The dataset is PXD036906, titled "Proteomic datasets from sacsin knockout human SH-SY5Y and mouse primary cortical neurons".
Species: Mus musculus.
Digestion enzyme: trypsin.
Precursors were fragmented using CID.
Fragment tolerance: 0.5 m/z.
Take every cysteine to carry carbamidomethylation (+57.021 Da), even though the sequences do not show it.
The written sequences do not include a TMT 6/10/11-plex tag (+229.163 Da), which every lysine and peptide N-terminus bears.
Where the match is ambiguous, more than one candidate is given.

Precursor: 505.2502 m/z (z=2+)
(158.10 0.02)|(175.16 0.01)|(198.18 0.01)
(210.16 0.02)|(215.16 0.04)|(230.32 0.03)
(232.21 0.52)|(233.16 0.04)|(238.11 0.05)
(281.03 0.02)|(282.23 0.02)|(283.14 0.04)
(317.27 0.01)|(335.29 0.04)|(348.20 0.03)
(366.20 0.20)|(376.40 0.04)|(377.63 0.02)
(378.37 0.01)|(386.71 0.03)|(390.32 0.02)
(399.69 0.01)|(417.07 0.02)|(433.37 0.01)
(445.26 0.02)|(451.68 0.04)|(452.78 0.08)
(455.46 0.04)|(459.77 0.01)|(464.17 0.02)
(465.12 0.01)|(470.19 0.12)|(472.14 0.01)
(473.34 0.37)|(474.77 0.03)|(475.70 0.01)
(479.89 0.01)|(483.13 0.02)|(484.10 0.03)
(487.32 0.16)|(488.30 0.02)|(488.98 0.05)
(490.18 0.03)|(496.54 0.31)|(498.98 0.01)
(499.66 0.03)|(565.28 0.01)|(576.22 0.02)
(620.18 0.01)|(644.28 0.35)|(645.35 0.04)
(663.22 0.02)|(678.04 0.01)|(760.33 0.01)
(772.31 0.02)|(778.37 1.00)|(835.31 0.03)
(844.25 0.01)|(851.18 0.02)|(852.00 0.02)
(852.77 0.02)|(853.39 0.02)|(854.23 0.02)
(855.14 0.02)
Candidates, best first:
1. SQMSDGR (0.95)
Formula: C36[13C]4H69N12[15N]O15S; Precursor mass error: -0.3 ppm; Bond coverage: 5 of 6; Protein match: Disintegrin and metalloproteinase domain-containing protein 9 (Adam9, Q61072); Organism: Mus musculus; Observed mass: 1008.486 Da; Residues whose order the peaks leave open: S1-Q2
Peak assignments:
(158.10 0.02) = none|(175.16 0.01) = none|(198.18 0.01) = none
(210.16 0.02) = none|(215.16 0.04) = y2-NH3|(230.32 0.03) = none
(232.21 0.52) = y2|(233.16 0.04) = none|(238.11 0.05) = none
(281.03 0.02) = none|(282.23 0.02) = none|(283.14 0.04) = y5²⁺
(317.27 0.01) = none|(335.29 0.04) = none|(348.20 0.03) = none
(366.20 0.20) = none|(376.40 0.04) = none|(377.63 0.02) = none
(378.37 0.01) = none|(386.71 0.03) = none|(390.32 0.02) = none
(399.69 0.01) = none|(417.07 0.02) = none|(433.37 0.01) = none
(445.26 0.02) = b2|(451.68 0.04) = none|(452.78 0.08) = none
(455.46 0.04) = none|(459.77 0.01) = none|(464.17 0.02) = none
(465.12 0.01) = none|(470.19 0.12) = none|(472.14 0.01) = none
(473.34 0.37) = none|(474.77 0.03) = none|(475.70 0.01) = none
(479.89 0.01) = none|(483.13 0.02) = none|(484.10 0.03) = none
(487.32 0.16) = none|(488.30 0.02) = none|(488.98 0.05) = none
(490.18 0.03) = none|(496.54 0.31) = precursor-H2O²⁺|(498.98 0.01) = none
(499.66 0.03) = none|(565.28 0.01) = none|(576.22 0.02) = b3
(620.18 0.01) = none|(644.28 0.35) = none|(645.35 0.04) = none
(663.22 0.02) = b4|(678.04 0.01) = none|(760.33 0.01) = none
(772.31 0.02) = none|(778.37 1.00) = b5|(835.31 0.03) = b6
(844.25 0.01) = none|(851.18 0.02) = none|(852.00 0.02) = none
(852.77 0.02) = none|(853.39 0.02) = none|(854.23 0.02) = none
(855.14 0.02) = none